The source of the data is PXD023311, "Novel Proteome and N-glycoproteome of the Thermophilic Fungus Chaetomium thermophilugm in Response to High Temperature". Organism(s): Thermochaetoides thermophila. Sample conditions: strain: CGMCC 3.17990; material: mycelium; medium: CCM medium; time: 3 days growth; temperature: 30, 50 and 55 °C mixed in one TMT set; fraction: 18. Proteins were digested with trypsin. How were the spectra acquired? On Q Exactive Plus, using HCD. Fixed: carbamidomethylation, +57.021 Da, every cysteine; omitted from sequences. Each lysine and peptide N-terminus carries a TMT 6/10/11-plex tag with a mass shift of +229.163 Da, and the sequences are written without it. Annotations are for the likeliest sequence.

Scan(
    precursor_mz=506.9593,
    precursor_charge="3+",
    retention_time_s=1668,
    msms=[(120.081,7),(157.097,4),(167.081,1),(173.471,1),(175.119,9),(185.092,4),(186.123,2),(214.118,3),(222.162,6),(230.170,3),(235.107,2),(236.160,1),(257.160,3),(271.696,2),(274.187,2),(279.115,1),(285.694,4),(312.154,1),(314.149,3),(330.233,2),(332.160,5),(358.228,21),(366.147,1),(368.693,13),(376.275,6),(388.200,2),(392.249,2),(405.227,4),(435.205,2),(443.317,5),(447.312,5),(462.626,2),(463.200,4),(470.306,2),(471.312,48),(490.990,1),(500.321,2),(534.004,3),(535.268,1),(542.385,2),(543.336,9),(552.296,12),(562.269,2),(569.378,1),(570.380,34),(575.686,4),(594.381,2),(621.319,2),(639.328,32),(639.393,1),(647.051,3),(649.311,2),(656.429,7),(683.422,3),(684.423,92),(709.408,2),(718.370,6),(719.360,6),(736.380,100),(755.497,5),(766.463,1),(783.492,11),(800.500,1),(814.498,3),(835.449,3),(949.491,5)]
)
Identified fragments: y1 175.12, y2 274.19, y3 405.23, y4 552.30, y5 639.33, y6 736.38, y6++ 368.69, y7 835.45, y8 949.49, b1 358.23, b2 471.31, b3 570.38, b4 684.42, b5 783.49, y2-NH3 257.16, y3-NH3 388.20, y4-NH3 535.27, y5-H2O 621.32, y6-H2O 718.37, y6-NH3 719.36, b5-NH3 766.46, a1 330.23, a2 443.32, a3 542.39, a4 656.43, a5 755.50, internal-PS-CO 157.10, internal-PS-H2O 167.08, internal-PS 185.09, internal-VN-CO 186.12, internal-VN 214.12, internal-SF 235.11, internal-FM 279.12, internal-PSF-H2O 314.15, internal-PSF 332.16, internal-SFM 366.15, internal-PSFM 463.20, internal-PSFMV 562.27, imm F 120.08, tag ion 230.17
Likeliest peptide: QIVNVPSFMVR
Conf.: 0.99
Modifications: only the fixed ones
Theoretical neutral mass: 1517.8591 Da
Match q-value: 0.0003
Species: Chaetomium thermophilum
Precursor neutral mass: 1517.856 Da
Residues the ladder does not order: none